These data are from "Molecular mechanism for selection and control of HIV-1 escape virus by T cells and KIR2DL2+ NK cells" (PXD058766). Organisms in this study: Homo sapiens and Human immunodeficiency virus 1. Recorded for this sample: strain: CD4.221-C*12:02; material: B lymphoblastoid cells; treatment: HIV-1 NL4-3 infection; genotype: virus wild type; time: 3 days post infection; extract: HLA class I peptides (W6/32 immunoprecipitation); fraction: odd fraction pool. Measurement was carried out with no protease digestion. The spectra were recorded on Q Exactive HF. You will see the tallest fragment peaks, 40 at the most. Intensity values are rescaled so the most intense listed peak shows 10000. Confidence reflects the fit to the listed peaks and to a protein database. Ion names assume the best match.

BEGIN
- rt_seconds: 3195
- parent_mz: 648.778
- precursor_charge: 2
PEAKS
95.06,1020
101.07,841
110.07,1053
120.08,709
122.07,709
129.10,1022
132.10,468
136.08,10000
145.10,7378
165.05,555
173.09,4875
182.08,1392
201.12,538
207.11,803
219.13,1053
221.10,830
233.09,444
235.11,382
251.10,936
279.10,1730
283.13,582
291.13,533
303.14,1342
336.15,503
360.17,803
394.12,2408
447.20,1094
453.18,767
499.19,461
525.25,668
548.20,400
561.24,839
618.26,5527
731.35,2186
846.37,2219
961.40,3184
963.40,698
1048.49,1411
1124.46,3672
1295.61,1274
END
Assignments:
y2 303.14
y3 360.17
y4 447.20
y5 561.24
y6 618.26
y7 731.35
y8 846.37
y9 961.40
y10 1124.46
b2 173.09
b3 336.15
b5-H2O 548.20
a2 145.10
int(AY-CO) 207.11
int(AY) 235.11
int(YD-CO) 251.10
int(YD) 279.10
int(YDD) 394.12
immonium H 110.07
immonium F 120.08
immonium Y 136.08
Best hit: TAYDDLGNSGHF (0.99)
Calculated mass: 1295.5418 Da | Intensity explained: 77% | Backbone bonds with an ion: 9 of 11 | Protein match: Dipeptidyl peptidase 1 (CTSC, P53634) | Precursor neutral mass: 1295.541 Da